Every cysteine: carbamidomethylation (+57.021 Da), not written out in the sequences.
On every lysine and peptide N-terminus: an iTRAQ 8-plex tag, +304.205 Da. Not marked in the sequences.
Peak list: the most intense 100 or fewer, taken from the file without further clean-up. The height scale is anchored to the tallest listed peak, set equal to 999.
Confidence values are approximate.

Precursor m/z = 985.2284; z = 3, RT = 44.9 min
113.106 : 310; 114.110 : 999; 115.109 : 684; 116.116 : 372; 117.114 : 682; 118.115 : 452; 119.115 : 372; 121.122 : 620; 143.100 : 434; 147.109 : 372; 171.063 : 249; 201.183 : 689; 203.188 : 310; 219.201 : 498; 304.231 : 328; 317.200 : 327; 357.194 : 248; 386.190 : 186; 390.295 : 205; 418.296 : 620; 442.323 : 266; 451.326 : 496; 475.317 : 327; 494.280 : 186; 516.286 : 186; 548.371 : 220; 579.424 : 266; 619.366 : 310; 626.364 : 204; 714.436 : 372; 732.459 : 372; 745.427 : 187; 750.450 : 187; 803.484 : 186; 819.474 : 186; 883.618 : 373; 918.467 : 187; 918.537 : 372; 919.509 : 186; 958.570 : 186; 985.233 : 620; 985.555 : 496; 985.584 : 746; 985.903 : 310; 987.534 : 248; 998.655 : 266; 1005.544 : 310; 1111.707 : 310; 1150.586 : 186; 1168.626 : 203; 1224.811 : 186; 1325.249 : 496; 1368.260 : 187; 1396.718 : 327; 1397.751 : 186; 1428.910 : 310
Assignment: LGGSLADSYLDEGFLLDKK 99%
Formula: C113[13C]21H217N30[15N]3O40 | Cleavages seen: 15 of 18 | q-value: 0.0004 | Measured neutral mass: 2952.663 Da | Stretches of unproven order: G3-S4, L10-D11, G13-F14
Peak identities: 113.11 -> reporter ion; 114.11 -> reporter ion; 115.11 -> reporter ion; 116.12 -> reporter ion; 117.11 -> reporter ion; 118.12 -> reporter ion; 119.12 -> reporter ion; 121.12 -> reporter ion; 390.30 -> a_1+; 418.30 -> b_1+; 451.33 -> y_1+; 475.32 -> b_2+; 619.37 -> b_4+; 714.44 -> b_5-H2O+; 732.46 -> b_5+; 803.48 -> b_6+; 883.62 -> y_2+; 918.54 -> b_7+; 987.53 -> b_8-H2O+; 998.66 -> y_3+; 1005.54 -> b_8+; 1111.71 -> y_4+; 1150.59 -> b_9-H2O+; 1168.63 -> b_9+; 1224.81 -> y_5+; 1396.72 -> b_11+; 1428.91 -> y_7+

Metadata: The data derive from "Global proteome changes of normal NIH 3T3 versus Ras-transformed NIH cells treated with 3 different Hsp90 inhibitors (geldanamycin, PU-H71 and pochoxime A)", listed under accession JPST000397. Organism of origin: Mus musculus. Sample conditions: material: cultured fibroblast cells; time: 24 h treatment; medium: DMEM with 10% fetal bovine serum; mixed in run: normal NIH-3T3 and Ras-transformed NIH-3T3 cells treated with vehicle (DMSO), geldanamycin, PU-H71 or pochoxime A. Digestion: trypsin. Mass spectrometer used: TripleTOF 5600.